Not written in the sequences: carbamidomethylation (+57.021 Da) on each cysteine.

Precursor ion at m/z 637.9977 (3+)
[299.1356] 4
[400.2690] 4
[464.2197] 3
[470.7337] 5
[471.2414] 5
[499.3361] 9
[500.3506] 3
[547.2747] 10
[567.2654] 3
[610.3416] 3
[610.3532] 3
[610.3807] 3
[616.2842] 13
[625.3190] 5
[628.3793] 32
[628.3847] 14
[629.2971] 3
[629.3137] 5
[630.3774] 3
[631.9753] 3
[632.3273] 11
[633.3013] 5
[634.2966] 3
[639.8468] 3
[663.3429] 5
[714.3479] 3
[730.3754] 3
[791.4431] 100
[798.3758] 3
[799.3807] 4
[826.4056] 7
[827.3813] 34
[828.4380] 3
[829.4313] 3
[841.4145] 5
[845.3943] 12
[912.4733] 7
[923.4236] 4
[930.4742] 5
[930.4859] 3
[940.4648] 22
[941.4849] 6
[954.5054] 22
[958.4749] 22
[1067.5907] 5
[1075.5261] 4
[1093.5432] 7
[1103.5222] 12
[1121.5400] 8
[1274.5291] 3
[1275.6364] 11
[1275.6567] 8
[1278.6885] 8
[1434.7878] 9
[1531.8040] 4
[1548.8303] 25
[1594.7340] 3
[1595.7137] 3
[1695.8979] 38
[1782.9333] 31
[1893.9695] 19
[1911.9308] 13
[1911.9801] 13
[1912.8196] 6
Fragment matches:
791.4431 → y6
1695.8979 → y13
827.3813 → b7-H2O
628.3793 → y5
1782.9333 → y14
1548.8303 → y12
940.4648 → b8-H2O
958.4749 → b8
954.5054 → y7
616.2842 → b5-H2O
1911.9801 → parent
845.3943 → b7
1103.5222 → b9-H2O
632.3273 → parent-NH3^3+
499.3361 → y4
1434.7878 → y11
1121.5400 → b9
1278.6885 → y10
1093.5432 → a9
826.4056 → b13-NH3^2+
470.7337 → b8-H2O^2+
1067.5907 → y8
1531.8040 → y12-NH3
400.2690 → y3
639.8468 → y10^2+
930.4859 → a8
634.2966 → b5
Shortlist:
1. ESFNRPNLYYEVRPK: 0.99
Elemental formula: C87H130N24O25
Theoretical neutral mass: 1910.9639 Da
Mass error: +3.9 ppm
Bonds covered: 11 of 14
From protein: DNA helicase RecQ (recQ, A0A3M7TK63)
Neutral mass: 1910.971 Da
Stretches of unproven order: P6-N7, R13-K15

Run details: The sample was obtained from Chryseobacterium nematophagum. Experimental condition: material: culture supernatant (secreted proteins); time: overnight culture; extract: TCA precipitation. Proteins were subjected to digestion with trypsin. Mass spectrometer used: timsTOF HT.